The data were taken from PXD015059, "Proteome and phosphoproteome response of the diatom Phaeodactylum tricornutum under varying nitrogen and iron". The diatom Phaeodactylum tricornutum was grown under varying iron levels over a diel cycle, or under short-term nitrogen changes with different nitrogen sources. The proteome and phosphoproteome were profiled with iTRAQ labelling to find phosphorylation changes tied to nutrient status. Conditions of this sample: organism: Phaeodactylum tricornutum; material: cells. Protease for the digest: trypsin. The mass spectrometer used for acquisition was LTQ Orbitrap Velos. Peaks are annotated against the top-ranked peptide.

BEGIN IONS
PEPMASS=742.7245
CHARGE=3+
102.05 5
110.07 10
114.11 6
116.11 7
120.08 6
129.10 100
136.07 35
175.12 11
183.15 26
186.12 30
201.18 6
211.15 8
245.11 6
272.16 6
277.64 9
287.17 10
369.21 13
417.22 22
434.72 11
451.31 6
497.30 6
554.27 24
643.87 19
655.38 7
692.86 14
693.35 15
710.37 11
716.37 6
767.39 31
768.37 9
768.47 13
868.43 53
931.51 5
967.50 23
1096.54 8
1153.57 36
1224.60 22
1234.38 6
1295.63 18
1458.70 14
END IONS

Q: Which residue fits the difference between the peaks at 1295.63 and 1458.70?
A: The separation is 163.07, consistent with tyrosine (Y) at residue mass 163.06.

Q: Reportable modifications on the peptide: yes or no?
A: Modifications to report: none.

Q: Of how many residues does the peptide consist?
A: It contains 23 residues.

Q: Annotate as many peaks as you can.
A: 175.12 is y1; 417.22 is y4; 554.27 is y5; 277.64 is y5^2; 710.37 is y7; 767.39 is y8; 868.43 is y9; 434.72 is y9^2; 967.50 is y10; 1096.54 is y11; 1153.57 is y12; 1224.60 is y13; 1295.63 is y14; 1458.70 is y15; 287.17 is b3; 497.30 is b5; 655.38 is b7; 768.47 is b8; 931.51 is b9; 693.35 is y7-17; 183.15 is internal PI-28; 186.12 is internal GK; 211.15 is internal PI; 272.16 is internal ITG; 369.21 is internal PITG; 102.05 is immonium E; 110.07 is immonium H; 136.07 is immonium Y

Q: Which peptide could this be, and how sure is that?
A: TGKPITGLYAAGEVTGGVHGANR - 99%

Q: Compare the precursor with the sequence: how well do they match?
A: m/z (calc) = 742.7257; error = -1.6 ppm.

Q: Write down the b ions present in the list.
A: b3, b5, b7, b8 and b9.